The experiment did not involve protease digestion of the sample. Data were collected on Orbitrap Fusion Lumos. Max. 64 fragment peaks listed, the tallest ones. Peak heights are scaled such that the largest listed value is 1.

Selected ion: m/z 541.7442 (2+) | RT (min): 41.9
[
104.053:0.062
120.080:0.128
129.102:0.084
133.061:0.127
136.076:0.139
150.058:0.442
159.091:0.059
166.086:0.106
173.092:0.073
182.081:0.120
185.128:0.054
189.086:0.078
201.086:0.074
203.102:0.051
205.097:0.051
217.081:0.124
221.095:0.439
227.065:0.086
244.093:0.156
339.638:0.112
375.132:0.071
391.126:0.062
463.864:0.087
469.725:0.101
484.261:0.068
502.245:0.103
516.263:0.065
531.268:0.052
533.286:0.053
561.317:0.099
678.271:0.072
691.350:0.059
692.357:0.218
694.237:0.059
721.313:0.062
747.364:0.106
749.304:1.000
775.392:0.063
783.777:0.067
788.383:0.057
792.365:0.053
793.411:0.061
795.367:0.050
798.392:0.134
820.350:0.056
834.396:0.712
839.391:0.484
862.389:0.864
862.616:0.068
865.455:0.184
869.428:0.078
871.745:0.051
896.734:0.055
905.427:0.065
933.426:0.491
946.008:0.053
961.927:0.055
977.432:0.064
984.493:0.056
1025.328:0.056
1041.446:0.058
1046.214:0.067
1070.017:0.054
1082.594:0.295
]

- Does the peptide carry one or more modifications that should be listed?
  Yes, the peptide is modified: oxidation on M3.

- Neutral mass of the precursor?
  That works out to 1081.474 Da: (m/z − 1.00728) × 2.

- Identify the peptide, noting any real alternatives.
  DQM(+15.99)MRAIAM, confident

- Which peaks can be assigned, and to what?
  - 749.304: b6
- 862.389: b7
- 834.396: a7
- 933.426: b8
- 839.391: y7
- 150.058: y1
- 221.095: y2
- 692.357: y6
- 244.093: b2
- 798.392: b7-64
- 339.638: b5^2
- 561.317: y5
- 227.065: b2-17
- 869.428: b8-64
- 678.271: b5
- 905.427: a8
- 775.392: y7-64
- 391.126: b3
- 721.313: a6
- 104.053: Imm-M
- 185.128: int AI

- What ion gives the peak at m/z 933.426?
  m/z 933.426 is b8: the first 8 residues (DQMMRAIA), charge 1+.

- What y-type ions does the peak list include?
  y1, y2, y5, y6 and y7.